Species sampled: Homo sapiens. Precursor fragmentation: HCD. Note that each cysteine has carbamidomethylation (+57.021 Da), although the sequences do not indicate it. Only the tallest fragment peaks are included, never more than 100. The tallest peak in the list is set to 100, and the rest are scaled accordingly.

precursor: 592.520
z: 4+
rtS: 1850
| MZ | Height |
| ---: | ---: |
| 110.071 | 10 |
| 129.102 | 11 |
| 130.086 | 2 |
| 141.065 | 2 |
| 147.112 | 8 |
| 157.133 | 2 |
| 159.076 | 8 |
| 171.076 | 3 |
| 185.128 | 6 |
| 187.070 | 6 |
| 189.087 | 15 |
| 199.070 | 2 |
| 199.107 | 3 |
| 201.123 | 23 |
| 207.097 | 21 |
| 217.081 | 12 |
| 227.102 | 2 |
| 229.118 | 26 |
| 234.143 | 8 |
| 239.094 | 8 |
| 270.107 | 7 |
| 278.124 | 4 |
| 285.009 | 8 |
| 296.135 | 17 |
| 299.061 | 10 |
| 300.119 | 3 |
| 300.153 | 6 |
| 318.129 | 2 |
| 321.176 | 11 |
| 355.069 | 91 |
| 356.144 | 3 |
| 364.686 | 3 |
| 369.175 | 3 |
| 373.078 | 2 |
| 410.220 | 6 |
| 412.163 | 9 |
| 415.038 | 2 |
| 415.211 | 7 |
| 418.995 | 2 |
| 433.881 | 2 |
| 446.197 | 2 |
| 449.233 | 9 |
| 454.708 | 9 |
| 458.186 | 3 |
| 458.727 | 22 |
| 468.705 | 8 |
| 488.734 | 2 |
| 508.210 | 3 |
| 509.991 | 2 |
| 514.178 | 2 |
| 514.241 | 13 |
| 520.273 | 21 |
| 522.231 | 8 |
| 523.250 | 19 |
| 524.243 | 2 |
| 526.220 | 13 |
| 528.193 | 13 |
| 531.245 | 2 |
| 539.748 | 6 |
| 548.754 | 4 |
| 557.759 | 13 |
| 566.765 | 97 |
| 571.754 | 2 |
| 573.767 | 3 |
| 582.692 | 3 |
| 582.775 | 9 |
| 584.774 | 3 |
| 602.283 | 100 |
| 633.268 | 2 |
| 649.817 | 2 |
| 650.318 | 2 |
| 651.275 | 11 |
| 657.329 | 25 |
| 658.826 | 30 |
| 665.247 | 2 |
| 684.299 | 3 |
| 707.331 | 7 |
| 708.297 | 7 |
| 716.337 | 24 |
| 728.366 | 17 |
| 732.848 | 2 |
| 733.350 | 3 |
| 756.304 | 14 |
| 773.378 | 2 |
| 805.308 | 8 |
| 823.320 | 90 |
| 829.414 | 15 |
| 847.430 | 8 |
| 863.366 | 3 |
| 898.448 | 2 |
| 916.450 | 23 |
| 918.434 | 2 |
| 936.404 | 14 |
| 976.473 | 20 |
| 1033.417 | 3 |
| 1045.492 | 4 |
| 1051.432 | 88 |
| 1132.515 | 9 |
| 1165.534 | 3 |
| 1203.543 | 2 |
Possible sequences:
1. SAHPEEGDLDLASESTAHAQSSK | 0.99
Elemental formula: C96H151N29O41; Theoretical neutral mass: 2366.0622 Da; Share of listed intensity explained: 77%; Backbone bonds with an ion: 20 of 22; Neutral mass: 2366.051 Da; Order taken from the database: S1-A2, P4-E5
Annotation: immonium H at 110.071 | y1-H2O at 129.102 | y1-NH3 at 130.086 | b2-H2O at 141.065 | y1 at 147.112 | int(LA-CO) at 157.133 | b2 at 159.076 | int(ST-H2O) at 171.076 | int(LA) at 185.128 | int(EG) at 187.070 | int(ST) at 189.087 | int(SE-H2O) at 199.070 | int(PE-CO) at 199.107 | int(DL-CO) at 201.123 | int(SE) at 217.081 | int(PE) at 227.102 | int(DL) at 229.118 | y2 at 234.143 | b3-H2O at 278.124 | b3 at 296.135 | int(EST-H2O) at 300.119 | int(DLA) at 300.153 | int(EST) at 318.129 | y3 at 321.176 | int(PEE) at 356.144 | y7^2+ at 364.686 | b8^2+ at 412.163 | y8^2+ at 415.211 | y4 at 449.233 | y9^2+ at 458.727 | b9^2+ at 468.705 | y10-H2O^2+ at 514.241 | y5 at 520.273 | b5 at 522.231 | y10^2+ at 523.250 | b10^2+ at 526.220 | int(PEEGD) at 528.193 | y11-H2O^2+ at 557.759 | y11^2+ at 566.765 | y12^2+ at 602.283 | b6-H2O at 633.268 | y13-H2O^2+ at 649.817 | y13-NH3^2+ at 650.318 | b6 at 651.275 | y6 at 657.329 | y13^2+ at 658.826 | y14-H2O^2+ at 707.331 | b7 at 708.297 | y14^2+ at 716.337 | y7 at 728.366 | b8-H2O at 805.308 | b8 at 823.320 | y8 at 829.414 | y9-H2O at 898.448 | y9 at 916.450 | b9 at 936.404 | b10-H2O at 1033.417 | y10 at 1045.492 | b10 at 1051.432 | y11 at 1132.515 | y12 at 1203.543